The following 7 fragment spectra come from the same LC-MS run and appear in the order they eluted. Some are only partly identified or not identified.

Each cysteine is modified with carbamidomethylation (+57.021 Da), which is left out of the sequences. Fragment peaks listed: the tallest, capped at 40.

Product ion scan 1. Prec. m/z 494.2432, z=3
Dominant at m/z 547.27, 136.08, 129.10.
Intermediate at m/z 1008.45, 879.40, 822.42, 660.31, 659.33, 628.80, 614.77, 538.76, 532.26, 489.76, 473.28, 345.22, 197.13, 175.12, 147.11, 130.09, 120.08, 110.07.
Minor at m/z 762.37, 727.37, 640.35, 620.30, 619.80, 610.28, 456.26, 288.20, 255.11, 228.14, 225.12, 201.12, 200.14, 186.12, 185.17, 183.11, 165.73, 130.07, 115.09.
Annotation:
ion	m/z
imm Y	136.08
y1	175.12
a2	197.13
b2	225.12
y2	288.20
y3	345.22
y4-NH3	456.26
y4	473.28
y8²⁺	489.76
y9-NH3²⁺	538.76
y9²⁺	547.27
y10-H2O²⁺	619.80
y10-NH3²⁺	620.30
y10²⁺	628.80
y7	822.42
b7	879.40
b8	1008.45
Assignment: (pyro)-ELYDRYGEQGLR
Assignment confidence: 0.70
Runners-up: none

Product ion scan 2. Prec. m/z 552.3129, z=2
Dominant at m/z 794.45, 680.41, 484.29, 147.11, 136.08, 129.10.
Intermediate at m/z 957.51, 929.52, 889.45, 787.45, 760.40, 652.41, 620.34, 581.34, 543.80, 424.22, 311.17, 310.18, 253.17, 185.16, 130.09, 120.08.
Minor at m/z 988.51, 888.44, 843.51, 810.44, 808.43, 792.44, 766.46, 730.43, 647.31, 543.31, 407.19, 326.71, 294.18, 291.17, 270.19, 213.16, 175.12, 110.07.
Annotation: no assignments
Assignment: not identified

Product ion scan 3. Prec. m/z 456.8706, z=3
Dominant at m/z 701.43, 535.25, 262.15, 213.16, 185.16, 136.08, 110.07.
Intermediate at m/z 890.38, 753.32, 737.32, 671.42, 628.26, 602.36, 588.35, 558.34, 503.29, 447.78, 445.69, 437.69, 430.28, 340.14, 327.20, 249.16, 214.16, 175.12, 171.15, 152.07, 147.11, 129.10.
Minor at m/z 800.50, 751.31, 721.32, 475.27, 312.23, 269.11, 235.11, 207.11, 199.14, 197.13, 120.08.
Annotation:
ion	m/z
imm H	110.07
imm Y	136.08
y1	175.12
a2	249.16
y2	262.15
AMH internal	340.14
y7²⁺	445.69
y5	535.25
y10²⁺	628.26
y6	753.32
y7	890.38
Assignment: IYAMHW(diox)GTDSR
Assignment confidence: 0.90
Runners-up: none
Modified residues: dioxidation on W6
Mass error: -2.1 ppm
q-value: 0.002

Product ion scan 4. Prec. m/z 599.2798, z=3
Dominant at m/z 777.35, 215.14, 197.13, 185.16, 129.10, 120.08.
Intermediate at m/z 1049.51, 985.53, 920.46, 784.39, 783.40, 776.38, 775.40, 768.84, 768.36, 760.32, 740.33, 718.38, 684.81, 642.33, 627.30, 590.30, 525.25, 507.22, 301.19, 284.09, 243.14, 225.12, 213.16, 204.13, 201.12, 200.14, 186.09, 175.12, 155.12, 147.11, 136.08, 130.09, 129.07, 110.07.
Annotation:
ion	m/z
imm F	120.08
y1-H2O	129.10
y1-NH3	130.09
y1	147.11
GQ internal	186.09
y2	204.13
a2	215.14
b2-H2O	225.12
b2	243.14
y8²⁺	525.25
y10²⁺	627.30
y11²⁺	684.81
y6	718.38
y12-NH3²⁺	740.33
y13-NH3²⁺	768.84
y13²⁺	777.35
y7	920.46
y8	1049.51
Assignment: EIGQDGFEW(ox)QRTEGK
Assignment confidence: 0.90
Runners-up: none
Modified residues: oxidation on W9
Mass error: +0.2 ppm
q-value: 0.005

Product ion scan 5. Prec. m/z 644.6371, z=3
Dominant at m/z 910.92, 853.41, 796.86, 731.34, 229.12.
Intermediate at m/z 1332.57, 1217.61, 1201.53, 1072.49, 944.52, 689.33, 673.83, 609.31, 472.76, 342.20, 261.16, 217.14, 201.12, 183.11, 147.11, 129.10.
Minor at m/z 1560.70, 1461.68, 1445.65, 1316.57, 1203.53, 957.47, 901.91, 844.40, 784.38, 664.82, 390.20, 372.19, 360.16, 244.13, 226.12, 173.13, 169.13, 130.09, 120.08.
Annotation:
ion	m/z
y1-H2O	129.10
y1-NH3	130.09
y1	147.11
a2	201.12
b2	229.12
y2-NH3	244.13
y2	261.16
b3	342.20
y3-H2O	372.19
y3	390.20
y8²⁺	472.76
y11²⁺	609.31
y12-H2O²⁺	664.82
y12²⁺	673.83
y8	944.52
y11	1217.61
Assignment: LDLM(ox)D(-h2o)EGTDARDVLENK
Assignment confidence: 0.50
Runners-up: LDLM(ox)DE(-h2o)GTDARDVLENK, 0.30

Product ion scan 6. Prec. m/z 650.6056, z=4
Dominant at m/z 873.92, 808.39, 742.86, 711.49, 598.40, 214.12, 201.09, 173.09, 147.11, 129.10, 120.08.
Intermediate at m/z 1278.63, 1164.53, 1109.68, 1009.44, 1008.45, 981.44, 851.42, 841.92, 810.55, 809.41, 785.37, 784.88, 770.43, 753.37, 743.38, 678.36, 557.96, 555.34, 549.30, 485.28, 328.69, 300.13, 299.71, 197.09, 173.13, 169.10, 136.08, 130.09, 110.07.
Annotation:
ion	m/z
y1-H2O	129.10
y1-NH3	130.09
imm Y	136.08
y1	147.11
b2-NH3	197.09
b2	214.12
y5²⁺	299.71
y12³⁺	485.28
y9²⁺	555.34
y5	598.40
y6	711.49
b15-H2O²⁺	785.37
y7	810.55
y9	1109.68
Assignment: VNLGVGAYRTDESQPW(ox)VLPVVRK
Assignment confidence: 0.30
Runners-up: VNLGVGAYRTDESQP(ox)WVLPVVRK, 0.05

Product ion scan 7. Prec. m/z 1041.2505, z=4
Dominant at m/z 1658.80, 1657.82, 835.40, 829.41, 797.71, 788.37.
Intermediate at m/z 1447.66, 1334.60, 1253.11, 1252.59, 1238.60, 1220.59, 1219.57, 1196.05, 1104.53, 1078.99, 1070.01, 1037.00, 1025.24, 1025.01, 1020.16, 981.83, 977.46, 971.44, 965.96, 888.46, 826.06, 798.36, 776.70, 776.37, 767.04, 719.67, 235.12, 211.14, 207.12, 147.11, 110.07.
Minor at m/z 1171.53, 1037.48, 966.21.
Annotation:
ion	m/z
imm H	110.07
y1	147.11
HP-CO internal	207.12
IP internal	211.14
HP internal	235.12
b18³⁺	719.67
b20³⁺	797.71
y15²⁺	829.41
b21³⁺	835.40
y8	888.46
b16²⁺	971.44
parent-CH4SO⁴⁺	1025.01
b18-H2O²⁺	1070.01
b18²⁺	1078.99
y10	1104.53
b20²⁺	1196.05
y11	1219.57
b21²⁺	1252.59
y12	1334.60
y13	1447.66
y15	1657.82
Assignment: TSIHNFM(ox)AHPEFRIEDSQPHIPLIDDTDLEEDAALK picked at isotope +1
Assignment confidence: 0.70
Runners-up: TSIH(ox)NFMAHPEFRIEDSQPHIPLIDDTDLEEDAALK picked at isotope +1, 0.05; TSIHNFMAH(ox)PEFRIEDSQPHIPLIDDTDLEEDAALK picked at isotope +1, 0.05

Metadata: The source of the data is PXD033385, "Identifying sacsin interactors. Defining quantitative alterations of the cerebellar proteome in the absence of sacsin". Species in the dataset: Homo sapiens and Mus musculus. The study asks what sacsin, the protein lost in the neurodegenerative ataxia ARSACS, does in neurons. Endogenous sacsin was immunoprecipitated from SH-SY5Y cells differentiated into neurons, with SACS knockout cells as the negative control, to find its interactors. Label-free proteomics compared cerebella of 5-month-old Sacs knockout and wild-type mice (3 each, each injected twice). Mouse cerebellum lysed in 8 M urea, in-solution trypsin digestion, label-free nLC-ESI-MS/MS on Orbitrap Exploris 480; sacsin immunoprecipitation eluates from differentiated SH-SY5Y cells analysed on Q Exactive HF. Sample details: strain: C57BL/6; material: cerebellum; genotype: Sacs knockout; extract: whole tissue lysate (8 M urea); method: Orbitrap Exploris 480. Cleaved with trypsin. Fragmentation type: HCD.